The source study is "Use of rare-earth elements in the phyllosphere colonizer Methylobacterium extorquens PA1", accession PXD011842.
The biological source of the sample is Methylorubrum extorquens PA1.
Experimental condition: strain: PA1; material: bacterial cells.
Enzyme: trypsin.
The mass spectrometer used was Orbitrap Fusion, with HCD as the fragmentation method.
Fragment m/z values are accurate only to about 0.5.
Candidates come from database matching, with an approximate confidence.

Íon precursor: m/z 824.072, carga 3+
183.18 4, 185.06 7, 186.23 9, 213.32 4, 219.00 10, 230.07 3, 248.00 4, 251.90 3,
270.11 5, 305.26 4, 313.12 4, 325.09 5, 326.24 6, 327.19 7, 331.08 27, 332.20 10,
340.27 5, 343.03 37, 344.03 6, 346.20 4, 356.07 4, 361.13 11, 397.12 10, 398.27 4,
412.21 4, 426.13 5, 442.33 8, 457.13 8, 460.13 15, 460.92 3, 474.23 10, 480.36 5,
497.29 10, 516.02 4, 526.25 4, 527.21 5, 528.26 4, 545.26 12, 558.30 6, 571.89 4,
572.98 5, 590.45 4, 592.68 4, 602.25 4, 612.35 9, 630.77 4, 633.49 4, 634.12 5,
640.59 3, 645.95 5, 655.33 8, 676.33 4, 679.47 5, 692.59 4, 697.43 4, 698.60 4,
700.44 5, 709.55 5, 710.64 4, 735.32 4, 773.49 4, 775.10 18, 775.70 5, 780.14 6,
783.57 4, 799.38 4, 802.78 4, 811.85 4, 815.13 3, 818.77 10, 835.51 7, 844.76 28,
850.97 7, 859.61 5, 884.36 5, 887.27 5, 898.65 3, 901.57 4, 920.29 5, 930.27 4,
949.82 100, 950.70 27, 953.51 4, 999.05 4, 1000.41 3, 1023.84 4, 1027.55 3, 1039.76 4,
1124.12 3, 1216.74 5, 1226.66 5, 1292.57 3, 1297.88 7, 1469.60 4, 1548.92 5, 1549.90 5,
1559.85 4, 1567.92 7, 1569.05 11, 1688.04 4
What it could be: {"LNDMVPIEGGPGSSAWWDKVPSK": "90%"}
Cleavages seen: 7 of 22
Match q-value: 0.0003
Assigned peaks: 313.12 y3-H2O, 325.09 b3-H2O, 331.08 y3, 343.03 b3, 412.21 y4-H2O, 474.23 b4, 545.26 a5, 558.30 y5, 645.95 y11++, 655.33 y6-H2O, 844.76 y16++, 949.82 y18++, 999.05 y19++, 1027.55 y8-H2O